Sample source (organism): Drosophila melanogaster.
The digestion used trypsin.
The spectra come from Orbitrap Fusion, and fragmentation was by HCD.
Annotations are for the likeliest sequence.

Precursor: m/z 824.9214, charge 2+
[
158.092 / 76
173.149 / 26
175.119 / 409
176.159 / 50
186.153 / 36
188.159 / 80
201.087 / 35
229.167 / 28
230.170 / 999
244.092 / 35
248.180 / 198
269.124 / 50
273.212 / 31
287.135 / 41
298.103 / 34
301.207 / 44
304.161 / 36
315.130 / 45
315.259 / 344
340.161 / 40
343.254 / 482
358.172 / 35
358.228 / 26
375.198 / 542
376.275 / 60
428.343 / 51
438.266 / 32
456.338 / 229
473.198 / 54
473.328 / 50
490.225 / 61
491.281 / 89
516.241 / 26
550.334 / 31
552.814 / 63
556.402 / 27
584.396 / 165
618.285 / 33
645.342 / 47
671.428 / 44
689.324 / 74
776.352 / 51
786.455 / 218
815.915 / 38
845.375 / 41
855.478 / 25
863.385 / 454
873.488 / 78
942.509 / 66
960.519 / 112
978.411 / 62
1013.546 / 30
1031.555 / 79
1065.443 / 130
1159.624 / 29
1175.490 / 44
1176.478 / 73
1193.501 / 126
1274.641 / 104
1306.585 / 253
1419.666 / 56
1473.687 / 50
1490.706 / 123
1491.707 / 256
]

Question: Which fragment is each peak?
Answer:
- 175.119: y1+ +R
- 304.161: y2+ +E
- 375.198: y3+ +A
- 490.225: y4+ +D
- 618.285: y5+ +Q
- 689.324: y6+ +A
- 776.352: y7+ +S
- 863.385: y8+ +S
- 978.411: y9+ +D
- 1065.443: y10+ +S
- 1193.501: y11+ +Q
- 1306.585: y12+ +I
- 343.254: b1+ +[TMT6plex]-I
- 456.338: b2+ +I
- 584.396: b3+ +Q
- 671.428: b4+ +S
- 786.455: b5+ +D
- 873.488: b6+ +S
- 960.519: b7+ +S
- 1031.555: b8+ +A
- 1159.624: b9+ +Q
- 1274.641: b10+ +D
- 158.092: y1-NH3+
- 287.135: y2-NH3+
- 358.172: y3-NH3+
- 473.198: y4-NH3+
- 845.375: y8-H2O+
- 1175.490: y11-H2O+
- 1176.478: y11-NH3+
- 855.478: b6-H2O+
- 942.509: b7-H2O+
- 1013.546: b8-H2O+
- 315.259: a1+
- 428.343: a2+
- 556.402: a3+
- 815.915: p-H2O++
- 201.087: int. AE
- 244.092: int. QD
- 315.130: int. AQD
- 230.170: cleaved tag

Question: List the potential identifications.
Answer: [TMT6plex]-IIQSDSSAQDAER
Confidence: confident

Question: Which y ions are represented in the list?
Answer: y1, y2, y3, y4, y5, y6, y7, y8, y9, y10, y11 and y12.

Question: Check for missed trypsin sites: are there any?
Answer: No site was missed.

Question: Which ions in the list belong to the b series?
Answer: b1, b2, b3, b4, b5, b6, b7, b8, b9 and b10.

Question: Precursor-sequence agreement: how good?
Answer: The m/z calculates to 824.9206, so the error is +0.9 ppm.